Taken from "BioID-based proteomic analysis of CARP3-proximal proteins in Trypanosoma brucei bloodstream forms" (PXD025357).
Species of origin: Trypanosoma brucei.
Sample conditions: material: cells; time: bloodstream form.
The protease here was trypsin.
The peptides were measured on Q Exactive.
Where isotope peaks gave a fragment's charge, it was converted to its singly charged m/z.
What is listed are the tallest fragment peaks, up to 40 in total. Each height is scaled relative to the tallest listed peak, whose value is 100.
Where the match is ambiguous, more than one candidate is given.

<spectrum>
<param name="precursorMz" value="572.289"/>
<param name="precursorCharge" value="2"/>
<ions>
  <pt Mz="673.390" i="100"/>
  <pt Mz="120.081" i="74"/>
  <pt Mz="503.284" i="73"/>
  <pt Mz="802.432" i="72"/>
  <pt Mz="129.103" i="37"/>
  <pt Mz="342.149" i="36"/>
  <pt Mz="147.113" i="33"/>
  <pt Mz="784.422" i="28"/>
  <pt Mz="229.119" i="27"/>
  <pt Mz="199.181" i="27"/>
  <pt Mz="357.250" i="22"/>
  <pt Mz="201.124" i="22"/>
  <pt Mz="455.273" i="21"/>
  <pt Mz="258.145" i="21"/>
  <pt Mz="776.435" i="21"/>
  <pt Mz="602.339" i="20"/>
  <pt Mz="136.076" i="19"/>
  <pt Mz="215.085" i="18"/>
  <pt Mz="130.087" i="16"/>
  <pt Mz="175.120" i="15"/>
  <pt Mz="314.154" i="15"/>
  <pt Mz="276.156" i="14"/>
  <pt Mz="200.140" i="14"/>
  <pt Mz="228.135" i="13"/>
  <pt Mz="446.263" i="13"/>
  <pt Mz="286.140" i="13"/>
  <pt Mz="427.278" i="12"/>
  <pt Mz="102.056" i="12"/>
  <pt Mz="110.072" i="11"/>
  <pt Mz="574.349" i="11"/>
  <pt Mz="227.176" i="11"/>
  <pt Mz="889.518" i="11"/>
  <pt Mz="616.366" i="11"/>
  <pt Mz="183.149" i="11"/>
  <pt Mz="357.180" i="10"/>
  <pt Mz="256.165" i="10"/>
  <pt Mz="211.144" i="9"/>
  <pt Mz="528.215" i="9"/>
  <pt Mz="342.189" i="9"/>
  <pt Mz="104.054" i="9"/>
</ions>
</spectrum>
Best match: C(pyrocam)VVEGIGGLEK
Estimated confidence: more likely than not, 70%
Alternative assignments: anything else [less likely, 30%]
Peak labels: y7 at 673.390, y5 at 503.284, y8 at 802.432, y1-H2O at 129.103, b3 at 342.149, y1 at 147.113, y8-H2O at 784.422, int. VE at 229.119, int. VE-CO at 201.124, y2-H2O at 258.145, a2 at 215.085, y1-NH3 at 130.087, a3 at 314.154, y2 at 276.156, int. GIG at 228.135, y4 at 446.263, int. VEG at 286.140, Imm-E at 102.056, y6 at 616.366, int. EGIG at 357.180, b5 at 528.215